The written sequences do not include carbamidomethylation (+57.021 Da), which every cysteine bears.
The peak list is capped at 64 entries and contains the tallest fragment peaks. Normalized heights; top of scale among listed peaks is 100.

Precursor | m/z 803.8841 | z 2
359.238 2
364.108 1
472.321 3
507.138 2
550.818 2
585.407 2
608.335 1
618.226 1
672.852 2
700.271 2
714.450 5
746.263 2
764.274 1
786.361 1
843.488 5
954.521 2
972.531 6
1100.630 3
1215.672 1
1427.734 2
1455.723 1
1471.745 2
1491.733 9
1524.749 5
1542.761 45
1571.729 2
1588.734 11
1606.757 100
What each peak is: 359.238 [y3 +LAR] | 472.321 [y4 +L] | 585.407 [y5 +L] | 714.450 [y6 +E] | 843.488 [y7 +E] | 972.531 [y8 +E] | 1100.630 [y9 +K] | 550.818 [y9++] | 608.335 [y10++ +D] | 672.852 [y11++ +E] | 1491.733 [y12 +M[Oxidation]] | 507.138 [b4] | 764.274 [b6 +KE] | 954.521 [y8-H2O] | 1427.734 [y12-CH4SO] | 700.271 [b6-CH4SO] | 746.263 [b6-H2O] | 1606.757 [parent]
Ranked matches: {"DM[Oxidation]EDKEEELLLAR": 0.99}
PTMs: oxidation on M2
Chemical formula: C66H111N17O27S
Matched intensity: 68%
Bond coverage: 10 of 12
Measured neutral mass: 1605.754 Da

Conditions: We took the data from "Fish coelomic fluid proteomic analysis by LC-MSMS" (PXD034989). Proteins were digested with trypsin. The spectra were recorded on timsTOF Pro.